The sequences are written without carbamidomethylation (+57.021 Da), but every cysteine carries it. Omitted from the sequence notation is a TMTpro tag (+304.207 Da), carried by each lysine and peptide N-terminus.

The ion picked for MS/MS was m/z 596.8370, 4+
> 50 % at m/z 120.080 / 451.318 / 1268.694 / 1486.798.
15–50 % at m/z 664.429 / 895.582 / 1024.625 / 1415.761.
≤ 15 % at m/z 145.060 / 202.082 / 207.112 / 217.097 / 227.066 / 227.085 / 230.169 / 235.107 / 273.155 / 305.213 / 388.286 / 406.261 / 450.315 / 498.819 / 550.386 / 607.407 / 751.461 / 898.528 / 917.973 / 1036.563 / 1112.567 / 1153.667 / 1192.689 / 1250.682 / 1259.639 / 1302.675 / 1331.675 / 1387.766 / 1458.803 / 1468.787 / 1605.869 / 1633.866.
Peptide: TGKEEDFAFSGGVK
Confidence: high, 99%
Competing matches: none
Chemical formula: C89[13C]21H173N19[15N]6O32
Calculated mass: 2383.3205 Da
Precursor error: -0.7 ppm
Share of listed intensity explained: 90%
Cleavages seen: 12 of 13
Observed mass: 2383.319 Da
Order not fixed by the main ion series: G2-K3
Peak identities:
- 120.080: Imm-F
- 145.060: int(SG)
- 202.082: int(SGG)
- 207.112: int(FS-CO)
- 217.097: int(FS-H2O)
- 235.107: int(FS)
- 305.213: cleaved tag
- 406.261: b1
- 451.318: y1
- 550.386: y2
- 607.407: y3
- 664.429: y4
- 751.461: y5
- 895.582: b3
- 898.528: y6
- 917.973: b12^2
- 1024.625: b4
- 1153.667: b5
- 1250.682: b6-H2O
- 1268.694: b6
- 1387.766: a7
- 1415.761: b7
- 1458.803: a8
- 1468.787: b8-H2O
- 1486.798: b8
- 1605.869: a9
- 1633.866: b9

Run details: Proteins were subjected to digestion with trypsin. Instrument used: Orbitrap Exploris 480. These are deconvoluted peaks, so an ion of higher charge, the precursor included, can appear at its 1+ m/z.